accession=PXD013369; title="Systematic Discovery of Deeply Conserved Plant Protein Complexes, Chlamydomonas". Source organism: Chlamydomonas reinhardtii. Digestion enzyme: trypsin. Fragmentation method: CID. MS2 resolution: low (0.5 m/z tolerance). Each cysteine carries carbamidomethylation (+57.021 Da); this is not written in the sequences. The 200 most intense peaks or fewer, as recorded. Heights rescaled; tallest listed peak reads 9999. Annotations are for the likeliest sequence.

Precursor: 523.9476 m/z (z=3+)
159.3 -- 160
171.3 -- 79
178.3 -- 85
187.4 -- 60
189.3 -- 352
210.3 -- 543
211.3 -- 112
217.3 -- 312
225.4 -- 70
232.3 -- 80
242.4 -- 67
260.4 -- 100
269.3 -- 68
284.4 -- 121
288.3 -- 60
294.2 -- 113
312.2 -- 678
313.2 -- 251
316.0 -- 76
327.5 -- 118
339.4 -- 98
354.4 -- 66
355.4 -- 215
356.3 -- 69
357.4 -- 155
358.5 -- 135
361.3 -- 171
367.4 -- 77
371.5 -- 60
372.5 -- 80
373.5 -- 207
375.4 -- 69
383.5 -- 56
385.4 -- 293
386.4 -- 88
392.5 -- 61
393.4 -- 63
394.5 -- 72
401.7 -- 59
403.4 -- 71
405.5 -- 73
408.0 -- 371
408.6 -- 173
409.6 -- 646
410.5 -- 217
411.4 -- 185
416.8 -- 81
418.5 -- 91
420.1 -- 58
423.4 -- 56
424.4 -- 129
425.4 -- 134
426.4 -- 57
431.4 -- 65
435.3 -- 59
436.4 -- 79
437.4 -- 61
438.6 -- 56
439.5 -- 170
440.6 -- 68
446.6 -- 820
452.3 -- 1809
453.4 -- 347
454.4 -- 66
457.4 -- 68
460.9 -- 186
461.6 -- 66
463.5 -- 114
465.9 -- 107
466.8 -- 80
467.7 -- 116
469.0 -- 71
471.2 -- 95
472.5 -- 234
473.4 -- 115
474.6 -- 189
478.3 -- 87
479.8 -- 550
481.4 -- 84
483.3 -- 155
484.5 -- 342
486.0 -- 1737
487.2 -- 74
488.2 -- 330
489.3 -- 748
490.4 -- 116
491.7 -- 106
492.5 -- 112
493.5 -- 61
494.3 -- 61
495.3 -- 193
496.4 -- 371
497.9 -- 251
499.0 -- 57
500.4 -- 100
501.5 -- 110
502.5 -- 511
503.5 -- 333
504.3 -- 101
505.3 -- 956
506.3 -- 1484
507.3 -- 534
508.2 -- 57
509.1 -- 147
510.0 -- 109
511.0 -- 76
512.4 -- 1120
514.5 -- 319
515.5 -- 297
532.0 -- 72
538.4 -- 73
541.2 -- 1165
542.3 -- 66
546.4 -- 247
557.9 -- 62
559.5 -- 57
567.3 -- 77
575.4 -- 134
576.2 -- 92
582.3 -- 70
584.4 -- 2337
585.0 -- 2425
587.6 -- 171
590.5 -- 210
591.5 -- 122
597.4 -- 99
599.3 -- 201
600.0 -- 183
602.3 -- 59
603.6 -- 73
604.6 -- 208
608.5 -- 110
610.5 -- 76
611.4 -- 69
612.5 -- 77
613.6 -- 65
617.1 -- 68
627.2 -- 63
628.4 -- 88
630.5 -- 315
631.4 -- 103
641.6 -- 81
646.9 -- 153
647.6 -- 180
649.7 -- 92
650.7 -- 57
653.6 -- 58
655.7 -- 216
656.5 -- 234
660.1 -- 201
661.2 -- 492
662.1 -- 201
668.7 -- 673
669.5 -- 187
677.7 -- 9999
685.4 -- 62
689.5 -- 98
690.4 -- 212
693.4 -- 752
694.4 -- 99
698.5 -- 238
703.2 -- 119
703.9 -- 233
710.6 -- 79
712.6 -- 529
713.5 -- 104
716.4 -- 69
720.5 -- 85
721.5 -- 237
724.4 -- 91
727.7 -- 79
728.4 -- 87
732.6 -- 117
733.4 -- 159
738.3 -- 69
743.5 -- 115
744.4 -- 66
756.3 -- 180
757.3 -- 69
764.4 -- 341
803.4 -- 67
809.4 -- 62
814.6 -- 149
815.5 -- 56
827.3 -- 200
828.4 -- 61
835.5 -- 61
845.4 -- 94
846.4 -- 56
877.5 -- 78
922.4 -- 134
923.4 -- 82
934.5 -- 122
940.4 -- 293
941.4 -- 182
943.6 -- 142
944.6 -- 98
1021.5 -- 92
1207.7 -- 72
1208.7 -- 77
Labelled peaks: 373.5 [y3]; 408.0 [y7++]; 452.3 [y11+++]; 472.5 [y8++]; 486.0 [y12+++]; 502.5 [y4]; 541.2 [y9++]; 584.4 [y10++]; 630.5 [y5]; 631.4 [y5 isotope]; 655.7 [b11++]; 677.7 [y11++]; 712.6 [b12++]; 940.4 [b8]; 941.4 [b8 isotope]
Candidate: DTWSHEALKEILK
Posterior probability: 0.99
Chemical formula: C71H112N18O22 | Error: +0.7 ppm | Share of listed intensity explained: 38% | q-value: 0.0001 | Protein: Uncharacterized protein (CHLRE_03g191150v5, A8IRX8) | Position in protein: 213-225 | Protein's organism: Chlamydomonas reinhardtii | Stretches of unproven order: A7-L8